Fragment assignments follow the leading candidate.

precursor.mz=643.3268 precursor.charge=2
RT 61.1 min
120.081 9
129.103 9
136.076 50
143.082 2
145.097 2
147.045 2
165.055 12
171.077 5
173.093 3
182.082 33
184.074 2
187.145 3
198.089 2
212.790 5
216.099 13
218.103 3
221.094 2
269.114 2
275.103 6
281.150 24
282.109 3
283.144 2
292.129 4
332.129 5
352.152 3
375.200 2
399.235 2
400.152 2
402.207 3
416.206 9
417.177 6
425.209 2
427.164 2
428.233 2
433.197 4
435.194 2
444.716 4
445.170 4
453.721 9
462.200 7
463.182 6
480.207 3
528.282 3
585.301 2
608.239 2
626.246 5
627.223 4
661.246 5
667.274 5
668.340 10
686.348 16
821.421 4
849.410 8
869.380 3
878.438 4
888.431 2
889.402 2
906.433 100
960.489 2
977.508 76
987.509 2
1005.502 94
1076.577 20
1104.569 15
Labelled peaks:
182.082: y1
281.150: y2
399.235: b3
528.282: b4
585.301: b5
686.348: b6
849.410: b7
425.209: b7++
906.433: b8
453.721: b8++
1005.502: b9
1104.569: b10
668.340: b6-H2O
416.206: b7-H2O++
888.431: b8-H2O
889.402: b8-NH3
444.716: b8-H2O++
821.421: a7
878.438: a8
977.508: a9
1076.577: a10
221.094: int YG
136.076: Imm-Y
Matches:
1. RIEEGTYGVVY 0.99
Mods: none
Molecular formula: C58H88N14O19
Monoisotopic mass: 1284.6350 Da
Error: +3.1 ppm
Matched intensity: 75%
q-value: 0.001
Residues whose order the peaks leave open: R1-E3

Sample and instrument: Sample organism: Homo sapiens. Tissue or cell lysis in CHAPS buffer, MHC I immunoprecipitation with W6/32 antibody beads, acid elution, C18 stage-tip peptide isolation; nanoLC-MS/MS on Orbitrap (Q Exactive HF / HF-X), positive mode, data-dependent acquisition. Recorded for this sample: extract: MHC class I immunoprecipitated peptides. The spectra come from peptides that were not subjected to protease digestion.